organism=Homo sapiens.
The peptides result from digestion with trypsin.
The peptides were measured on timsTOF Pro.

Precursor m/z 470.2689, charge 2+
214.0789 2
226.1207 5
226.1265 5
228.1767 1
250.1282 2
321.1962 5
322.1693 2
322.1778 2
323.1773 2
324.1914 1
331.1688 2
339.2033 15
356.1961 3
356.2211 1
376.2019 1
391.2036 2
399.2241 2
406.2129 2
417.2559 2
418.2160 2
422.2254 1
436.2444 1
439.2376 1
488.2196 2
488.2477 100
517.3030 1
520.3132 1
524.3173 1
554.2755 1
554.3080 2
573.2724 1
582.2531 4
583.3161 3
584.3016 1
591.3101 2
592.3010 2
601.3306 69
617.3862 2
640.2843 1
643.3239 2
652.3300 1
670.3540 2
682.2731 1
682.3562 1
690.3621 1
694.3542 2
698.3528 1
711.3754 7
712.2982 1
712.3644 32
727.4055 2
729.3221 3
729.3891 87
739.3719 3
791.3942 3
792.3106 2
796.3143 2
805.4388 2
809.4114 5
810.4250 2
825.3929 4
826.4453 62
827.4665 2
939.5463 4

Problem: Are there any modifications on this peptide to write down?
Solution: No modification to report.

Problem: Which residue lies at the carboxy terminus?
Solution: Arginine, written R.

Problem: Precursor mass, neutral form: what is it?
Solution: 938.523 Da, which is the difference m/z − 1.00728 multiplied by 2.

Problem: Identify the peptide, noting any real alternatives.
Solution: LPQLPSER, 99%

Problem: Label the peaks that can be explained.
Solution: y4 (488.25) | y5 (601.33) | y6 (729.39) | y7 (826.45) | b3 (339.20) | y5-H2O (583.32) | y5-NH3 (584.30) | y6-H2O (711.38) | y6-NH3 (712.36) | y6-H2O²⁺ (356.20) | y7-NH3 (809.41) | b3-H2O (321.20) | b3-NH3 (322.18) | internal-PQ (226.12) | internal-PQLPSE (652.33)

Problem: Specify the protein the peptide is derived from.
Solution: Centrosomal protein of 170 kDa protein B (CEP170B, Q9Y4F5), residues 701 to 708.

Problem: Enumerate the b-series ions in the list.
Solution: b3.

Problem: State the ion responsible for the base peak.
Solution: The peak at m/z 488.2477 is y4: the last 4 residues (PSER), charge 1+.

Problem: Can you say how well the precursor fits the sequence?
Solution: Calc. m/z 470.2665, error +5.0 ppm.